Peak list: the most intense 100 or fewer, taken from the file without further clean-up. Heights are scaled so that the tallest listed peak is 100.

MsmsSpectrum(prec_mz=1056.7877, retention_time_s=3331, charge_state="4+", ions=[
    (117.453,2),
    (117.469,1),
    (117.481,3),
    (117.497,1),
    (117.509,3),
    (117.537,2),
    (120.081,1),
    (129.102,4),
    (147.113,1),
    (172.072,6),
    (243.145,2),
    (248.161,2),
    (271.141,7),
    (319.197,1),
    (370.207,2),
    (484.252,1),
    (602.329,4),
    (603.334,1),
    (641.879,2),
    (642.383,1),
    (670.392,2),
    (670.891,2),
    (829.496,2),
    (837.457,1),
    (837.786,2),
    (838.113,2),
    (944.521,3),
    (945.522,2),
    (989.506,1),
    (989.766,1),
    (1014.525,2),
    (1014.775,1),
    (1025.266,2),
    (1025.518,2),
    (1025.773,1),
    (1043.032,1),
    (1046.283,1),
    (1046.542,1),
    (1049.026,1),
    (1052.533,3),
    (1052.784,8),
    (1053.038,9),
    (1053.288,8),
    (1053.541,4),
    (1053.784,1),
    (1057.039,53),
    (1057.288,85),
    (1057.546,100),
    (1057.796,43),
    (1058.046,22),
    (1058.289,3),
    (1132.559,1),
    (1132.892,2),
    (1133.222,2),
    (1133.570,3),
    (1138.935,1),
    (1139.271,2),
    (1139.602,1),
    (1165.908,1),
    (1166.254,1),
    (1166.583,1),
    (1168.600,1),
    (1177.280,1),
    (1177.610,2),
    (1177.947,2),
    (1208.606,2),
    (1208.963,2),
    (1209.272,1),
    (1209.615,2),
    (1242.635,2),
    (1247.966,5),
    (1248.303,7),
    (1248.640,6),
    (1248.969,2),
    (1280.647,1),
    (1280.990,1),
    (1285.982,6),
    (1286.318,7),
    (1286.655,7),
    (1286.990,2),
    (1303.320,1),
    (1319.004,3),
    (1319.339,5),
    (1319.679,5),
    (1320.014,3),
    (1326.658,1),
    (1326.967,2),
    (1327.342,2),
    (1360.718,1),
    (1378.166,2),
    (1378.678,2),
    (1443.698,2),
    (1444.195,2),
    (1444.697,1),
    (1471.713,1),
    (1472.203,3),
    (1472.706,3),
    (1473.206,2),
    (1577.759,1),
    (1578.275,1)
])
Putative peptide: GNVVNPDDIVREYGADSLRLYEMFMGPLKDVKPWATK
Confidence: 90%
Error: +0.8 ppm
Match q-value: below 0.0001
From protein: Leucine--tRNA ligase (leuS, B2UM29)
Protein positions: 621-657
Precursor neutral mass: 4223.122 Da
Peaks accounted for:
147.113  y1 +K
248.161  y2 +T
319.197  y3 +A
602.329  y5 +PW
829.496  y7 +VK
944.521  y8 +D
641.879  y11^2+ +PLK
670.392  y12^2+ +G
837.457  y21^3+
172.072  b2 +GN
271.141  b3 +V
370.207  b4 +V
484.252  b5 +N
1471.713  b13
1132.559  b30^3+
129.102  y1-H2O
243.145  a3
1052.533  parent-NH3^4+
120.081  imm(F)
603.334  y5 isotope
642.383  y11^2+ isotope
670.891  y12^2+ isotope
837.786  y21^3+ isotope
838.113  y21^3+ 2nd isotope
945.522  y8 isotope
1052.784  parent-NH3^4+ isotope
1053.038  parent-NH3^4+ 2nd isotope
1053.288  parent-NH3^4+ 3rd isotope
1132.892  b30^3+ isotope
1133.222  b30^3+ 2nd isotope

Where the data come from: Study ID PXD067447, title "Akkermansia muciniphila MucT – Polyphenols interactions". Sample from Akkermansia muciniphila ATCC BAA-835. Cell pellets lysed by sonication in Tris buffer, proteins reduced, alkylated and trypsin digested; peptides analysed by nanoLC-MS/MS on an nLC1000 with an Orbitrap Exploris 480. Experimental condition: strain: MucT (ATCC BAA-835); material: cells; medium: basal medium; treatment: vehicle control; time: 12 h. Proteins were digested with trypsin. Spectra were recorded on Orbitrap Exploris 480 using HCD fragmentation.